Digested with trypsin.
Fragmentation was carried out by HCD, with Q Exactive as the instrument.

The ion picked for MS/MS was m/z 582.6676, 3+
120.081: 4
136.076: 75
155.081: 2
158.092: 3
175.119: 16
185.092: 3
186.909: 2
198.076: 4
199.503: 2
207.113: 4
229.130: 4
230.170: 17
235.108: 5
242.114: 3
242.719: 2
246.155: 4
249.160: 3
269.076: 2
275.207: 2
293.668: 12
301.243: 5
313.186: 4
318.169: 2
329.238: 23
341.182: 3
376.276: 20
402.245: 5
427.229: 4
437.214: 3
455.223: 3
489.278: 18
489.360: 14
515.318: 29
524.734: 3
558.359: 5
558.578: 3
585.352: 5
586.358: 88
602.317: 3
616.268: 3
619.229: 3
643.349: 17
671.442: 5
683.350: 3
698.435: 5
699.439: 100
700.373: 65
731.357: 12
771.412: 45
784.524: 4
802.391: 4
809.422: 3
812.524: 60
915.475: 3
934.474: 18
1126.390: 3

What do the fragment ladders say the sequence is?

The precursor ion at m/z 582.6676 carries charge 3+, so its neutral mass is 1744.981 Da.

y ions: C-terminus first, starting mass water plus a proton (19.018):
y1 175.119: +156.101 = R
y2 246.155: +71.036 = A
y(n) 402.245: +156.090 = tentatively R, or G + V, order unknown
y(n) 489.278: +87.033 = S
y(n) 643.349: +154.071 = tentatively G + P, order unknown
y(n) 700.373: +57.024 = G
y(n) 771.412: +71.039 = A
y(n) 934.474: +163.062 = Y
MH+ minus the last y ion: 811.51 = an unassigned stretch

b ions read from the N-terminal end; the starting point is a proton (1.007):
b1 329.238: +328.231 = V with the terminal +229.16
b2 515.318: +186.080 = W
b3 586.358: +71.040 = A
b4 699.439: +113.081 = L/I
b5 812.524: +113.085 = L/I

These steps get as far as [TMT6plex]-VWALLYAG(154.071 Da)S(156.090 Da)AR, leaving the gaps open. Any L could be I.

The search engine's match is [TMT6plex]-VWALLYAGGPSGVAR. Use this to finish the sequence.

The gap of 154.071 is GP, calculated 154.074.
The gap of 156.090 is GV, calculated 156.090.
Total: 1744.983 Da calculated, 1744.981 Da from the precursor.

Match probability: 99%
Assignments: 136.08 is imm(Y), 155.08 is internal GP, 158.09 is y1-17, 175.12 is y1, 185.09 is internal PS, 207.11 is internal YA-28, 229.13 is y2-17, 230.17 is whole tag, 235.11 is internal YA, 242.11 is internal GPS, 246.16 is y2, 293.67 is y6^2+, 301.24 is a1, 329.24 is b1, 341.18 is internal PSGV, 402.25 is y4, 489.28 is y5, 515.32 is b2, 558.36 is a3, 586.36 is b3, 643.35 is y7, 671.44 is a4, 683.35 is y8-17, 699.44 is b4, 700.37 is y8, 771.41 is y9, 784.52 is a5, 812.52 is b5, 934.47 is y10